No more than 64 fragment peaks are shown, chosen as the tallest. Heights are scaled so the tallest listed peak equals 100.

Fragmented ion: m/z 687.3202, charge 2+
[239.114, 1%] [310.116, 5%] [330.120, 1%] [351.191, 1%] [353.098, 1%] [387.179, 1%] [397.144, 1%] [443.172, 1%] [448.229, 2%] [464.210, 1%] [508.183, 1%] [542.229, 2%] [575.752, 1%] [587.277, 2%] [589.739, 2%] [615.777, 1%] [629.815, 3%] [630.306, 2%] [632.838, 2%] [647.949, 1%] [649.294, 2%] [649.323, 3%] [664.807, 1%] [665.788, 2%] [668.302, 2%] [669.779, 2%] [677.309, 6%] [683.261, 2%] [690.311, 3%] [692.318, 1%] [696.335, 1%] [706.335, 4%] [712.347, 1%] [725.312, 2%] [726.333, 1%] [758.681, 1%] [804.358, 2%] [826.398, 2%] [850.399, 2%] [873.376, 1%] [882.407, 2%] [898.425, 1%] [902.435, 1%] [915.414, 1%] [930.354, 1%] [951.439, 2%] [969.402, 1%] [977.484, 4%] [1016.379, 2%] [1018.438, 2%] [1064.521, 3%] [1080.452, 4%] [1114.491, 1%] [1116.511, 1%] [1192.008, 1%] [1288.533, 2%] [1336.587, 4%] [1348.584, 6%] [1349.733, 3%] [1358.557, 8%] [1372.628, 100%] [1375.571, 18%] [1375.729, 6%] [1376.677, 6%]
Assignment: DH[+57.0215]SGTLGPEEFK
Assignment confidence: 25%
Other candidates: [+57.0215]-DHSGTLGPEEFK - 10%
Peak labels for the first candidate:
310.12	b2
1080.45	b10
706.34	y6
977.48	y9
1064.52	y10
649.32	y5
629.82	y11(2+)
668.30	b6
725.31	b7
804.36	b8-H2O
397.14	b3

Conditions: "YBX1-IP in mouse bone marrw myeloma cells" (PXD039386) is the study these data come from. Species of origin: Mus musculus. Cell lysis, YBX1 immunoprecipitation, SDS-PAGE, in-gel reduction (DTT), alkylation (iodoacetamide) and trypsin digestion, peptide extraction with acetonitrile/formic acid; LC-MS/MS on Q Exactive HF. Recorded for this sample: material: bone marrow myeloma cells; treatment: immunoprecipitation with anti-YBX1 antibody; extract: YBX1 immunoprecipitate, in-gel trypsin digest. Proteins were subjected to digestion with trypsin. These are CID spectra acquired on Q Exactive HF.